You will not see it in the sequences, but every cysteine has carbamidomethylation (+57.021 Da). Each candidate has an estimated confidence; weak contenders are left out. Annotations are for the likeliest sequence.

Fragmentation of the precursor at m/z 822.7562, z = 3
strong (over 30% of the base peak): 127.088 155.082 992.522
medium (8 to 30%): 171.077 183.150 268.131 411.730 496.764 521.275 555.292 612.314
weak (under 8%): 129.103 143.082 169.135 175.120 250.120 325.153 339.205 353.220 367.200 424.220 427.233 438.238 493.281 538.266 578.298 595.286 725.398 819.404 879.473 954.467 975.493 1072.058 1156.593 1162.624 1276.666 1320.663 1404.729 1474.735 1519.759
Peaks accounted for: y1 +R at 175.12, y5 at 555.29, y6 +G at 612.31, y7 +I at 725.40, y8++ +P at 411.73, y9 +G at 879.47, y10 +P[+15.9949] at 992.52, y10++ at 496.76, y12 +GI at 1162.62, y13 +N at 1276.67, y15 +GA at 1404.73, y16 +D at 1519.76, y25++ at 1156.59, b2 +GP at 155.08, b3 +P[+15.9949] at 268.13, b4 +G at 325.15, b6 +PV at 521.28, b7 +G at 578.30, b10 +PSG at 819.40, b17 at 1474.74, y5-NH3 at 538.27, y6-NH3 at 595.29, y10-NH3 at 975.49, b3-H2O at 250.12, a2 at 127.09, a6 at 493.28, P[+15.9949]G-CO internal at 143.08, P[+15.9949]G internal at 171.08, P[+15.9949]GPV internal at 367.20, P[+15.9949]GPVG internal at 424.22, PVGPS internal at 438.24
Candidate: GPP[+15.9949]GPVGPSGKDGANGIP[+15.9949]GPIGP[+15.9949]P[+15.9949]GPR [35%]; or GPP[+15.9949]GPVGPSGKDGANGIP[+15.9949]GPIGPP[+15.9949]GP[+15.9949]R [35%]
These differ only in where the modification sits.
Neutral mass: 2465.247 Da

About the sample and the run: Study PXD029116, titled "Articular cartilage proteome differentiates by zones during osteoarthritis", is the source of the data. Derived from Homo sapiens. Sample conditions: material: articular cartilage; extract: deep zone. Digested with trypsin. Spectra were acquired on Q Exactive.